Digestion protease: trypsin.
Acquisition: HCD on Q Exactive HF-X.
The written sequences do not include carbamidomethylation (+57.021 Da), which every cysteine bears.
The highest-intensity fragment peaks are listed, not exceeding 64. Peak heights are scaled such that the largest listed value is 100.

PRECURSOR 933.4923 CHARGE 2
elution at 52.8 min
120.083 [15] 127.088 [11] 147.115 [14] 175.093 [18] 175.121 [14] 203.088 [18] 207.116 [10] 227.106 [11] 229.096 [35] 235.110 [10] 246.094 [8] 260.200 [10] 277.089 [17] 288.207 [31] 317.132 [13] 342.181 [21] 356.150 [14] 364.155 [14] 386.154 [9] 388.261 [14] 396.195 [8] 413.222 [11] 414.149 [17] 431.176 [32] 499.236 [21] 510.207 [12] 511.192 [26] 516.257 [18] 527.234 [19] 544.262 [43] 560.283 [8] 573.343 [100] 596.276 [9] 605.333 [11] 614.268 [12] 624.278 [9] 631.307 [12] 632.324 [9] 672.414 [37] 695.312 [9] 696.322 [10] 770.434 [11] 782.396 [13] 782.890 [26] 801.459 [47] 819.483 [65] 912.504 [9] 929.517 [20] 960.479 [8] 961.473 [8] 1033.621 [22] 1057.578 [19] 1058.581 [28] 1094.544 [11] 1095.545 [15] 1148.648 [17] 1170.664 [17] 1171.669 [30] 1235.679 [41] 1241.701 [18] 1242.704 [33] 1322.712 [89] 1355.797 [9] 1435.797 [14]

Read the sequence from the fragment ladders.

The precursor appears at m/z 933.4923 with charge 2+; its neutral mass is 1864.970 Da.

The y series goes from the C-terminus, and its starting value is water plus a proton (19.018):
y1 147.115: +128.097 = K
y2 260.200: +113.085 = L/I
y3 388.261: +128.061 = Q
y5 573.343: +185.082 = a mass that would fit A + N, or G + Q
y6 672.414: +99.071 = V
y7 819.483: +147.069 = F
y9 1033.621: +214.138 = a mass that would fit L/I + T
y10 1148.648: +115.027 = D
y11 1235.679: +87.031 = S
y12 1322.712: +87.033 = S
y13 1435.797: +113.085 = L/I
Gap between the last y ion and the whole peptide (MH+): 430.18 = a gap of unknown composition

b ladder as read from the N-terminus, with a proton (1.007) as the base:
b2 203.088: +202.081 = a mass that would fit A + M, or T + T
b3 317.132: +114.044 = N
b4 431.176: +114.044 = N
b5 544.262: +113.086 = L/I

Sequence with mass gaps: {202.081}NNLSSD{214.138}FV{185.082}QLK. Leu and Ile weigh the same, so both are written L.

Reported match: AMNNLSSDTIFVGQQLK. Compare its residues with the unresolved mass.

202.081: AM, 202.078 by calculation
214.138: TI, 214.132 by calculation
185.082: GQ, 185.080 by calculation
The whole peptide comes to 1864.935 Da, against 1864.970 measured.

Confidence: 0.99
Annotated peaks: y5 (573.343) | y12 (1322.712) | y7 (819.483) | b5 (544.262) | y11 (1235.679) | y6 (672.414) | int. NN (229.096) | b4 (431.176) | y9 (1033.621) | int. NNL (342.181) | b5-NH3 (527.234) | b2 (203.088) | a2 (175.093) | b4-NH3 (414.149) | y10 (1148.648) | immonium F (120.083) | y3 (388.261) | y13 (1435.797) | y1 (147.115) | b3 (317.132) | b6-NH3 (614.268) | int. VGQQ (413.222) | y2 (260.200) | int. MN (246.094)